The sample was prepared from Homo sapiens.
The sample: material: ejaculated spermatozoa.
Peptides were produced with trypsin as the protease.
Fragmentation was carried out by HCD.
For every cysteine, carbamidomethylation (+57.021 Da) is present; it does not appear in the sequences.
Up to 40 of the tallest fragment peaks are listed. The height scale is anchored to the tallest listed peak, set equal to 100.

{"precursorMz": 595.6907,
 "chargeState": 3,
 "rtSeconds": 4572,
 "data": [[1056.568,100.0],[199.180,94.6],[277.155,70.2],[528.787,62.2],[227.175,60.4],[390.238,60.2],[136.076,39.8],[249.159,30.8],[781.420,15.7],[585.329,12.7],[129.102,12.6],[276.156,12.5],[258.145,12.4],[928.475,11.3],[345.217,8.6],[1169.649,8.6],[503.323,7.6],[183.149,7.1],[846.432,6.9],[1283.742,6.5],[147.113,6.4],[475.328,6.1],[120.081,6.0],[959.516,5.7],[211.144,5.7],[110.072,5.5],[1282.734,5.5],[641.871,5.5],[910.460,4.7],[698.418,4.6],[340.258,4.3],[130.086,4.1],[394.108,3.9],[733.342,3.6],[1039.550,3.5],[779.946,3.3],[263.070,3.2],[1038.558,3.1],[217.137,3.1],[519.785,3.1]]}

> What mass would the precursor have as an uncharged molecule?
Taking the proton mass 1.00728 off the m/z and then multiplying by 3 gives 1784.050 Da.

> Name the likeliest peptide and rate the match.
ILYLLIPLLERGDEK
Assignment confidence: very high

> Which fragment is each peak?
| m/z | ion |
|---|---|
| 129.102 | y1-18 |
| 130.086 | y1-17 |
| 136.076 | Y immonium |
| 147.113 | y1 |
| 183.149 | IP-28 internal |
| 199.180 | a2 |
| 211.144 | IP internal |
| 227.175 | b2 |
| 249.159 | LY-28 internal |
| 258.145 | y2-18 |
| 276.156 | y2 |
| 277.155 | LY internal |
| 340.258 | LLI internal |
| 390.238 | b3 |
| 475.328 | a4 |
| 503.323 | b4 |
| 519.785 | y9-18^2 |
| 528.787 | y9^2 |
| 585.329 | y10^2 |
| 641.871 | y11^2 |
| 698.418 | y12^2 |
| 733.342 | y6 |
| 779.946 | y13^2 |
| 846.432 | y7 |
| 959.516 | y8 |
| 1038.558 | y9-18 |
| 1039.550 | y9-17 |
| 1056.568 | y9 |
| 1169.649 | y10 |
| 1282.734 | y11 |
| 1283.742 | y11 13C |

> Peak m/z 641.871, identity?
The annotation at m/z 641.871 is y11^2, which stands for the last 11 residues (LIPLLERGDEK), charge 2+.

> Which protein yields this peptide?
Maestro heat-like repeat-containing protein family member 7 (MROH7, Q68CQ1), residues 963 to 977.

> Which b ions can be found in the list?
b2, b3 and b4.